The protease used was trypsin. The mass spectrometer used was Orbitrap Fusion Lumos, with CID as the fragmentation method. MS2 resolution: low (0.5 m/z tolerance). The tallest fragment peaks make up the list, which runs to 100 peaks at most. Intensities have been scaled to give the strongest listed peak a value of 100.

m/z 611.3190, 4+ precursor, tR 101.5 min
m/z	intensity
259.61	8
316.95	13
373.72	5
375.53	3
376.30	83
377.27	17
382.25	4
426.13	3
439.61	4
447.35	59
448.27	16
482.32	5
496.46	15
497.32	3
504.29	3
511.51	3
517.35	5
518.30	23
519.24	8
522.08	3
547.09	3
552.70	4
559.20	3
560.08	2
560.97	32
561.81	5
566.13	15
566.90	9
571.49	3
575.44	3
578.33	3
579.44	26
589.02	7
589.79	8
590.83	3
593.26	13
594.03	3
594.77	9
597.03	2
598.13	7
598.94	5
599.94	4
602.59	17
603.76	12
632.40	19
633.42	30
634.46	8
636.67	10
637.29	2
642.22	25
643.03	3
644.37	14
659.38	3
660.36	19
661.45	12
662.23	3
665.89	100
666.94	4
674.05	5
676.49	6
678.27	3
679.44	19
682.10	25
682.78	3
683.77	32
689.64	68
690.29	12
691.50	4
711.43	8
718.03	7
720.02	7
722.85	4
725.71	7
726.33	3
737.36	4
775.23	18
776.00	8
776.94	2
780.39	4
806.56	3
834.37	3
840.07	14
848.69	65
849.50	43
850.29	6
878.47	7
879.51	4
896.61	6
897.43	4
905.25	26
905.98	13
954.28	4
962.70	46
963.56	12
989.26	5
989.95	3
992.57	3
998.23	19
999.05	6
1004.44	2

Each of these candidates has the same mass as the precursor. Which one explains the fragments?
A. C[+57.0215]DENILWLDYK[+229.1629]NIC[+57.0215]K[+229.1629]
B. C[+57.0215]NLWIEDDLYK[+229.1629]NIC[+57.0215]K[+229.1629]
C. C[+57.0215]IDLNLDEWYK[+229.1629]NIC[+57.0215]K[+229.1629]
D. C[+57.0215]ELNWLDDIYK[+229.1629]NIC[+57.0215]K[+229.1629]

Choice A (C[+57.0215]DENILWLDYK[+229.1629]NIC[+57.0215]K[+229.1629]).

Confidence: 98%
Explained peaks: 376.30 (y1) | 905.98 (y10 2+) | 962.70 (y11 2+) | 518.30 (y2-H2O) | 560.97 (y5 2+ or y9-H2O 3+) | 632.40 (y3-NH3 or b5) | 642.22 (y11 3+ or y6 2+) | 377.27 (y1 13C)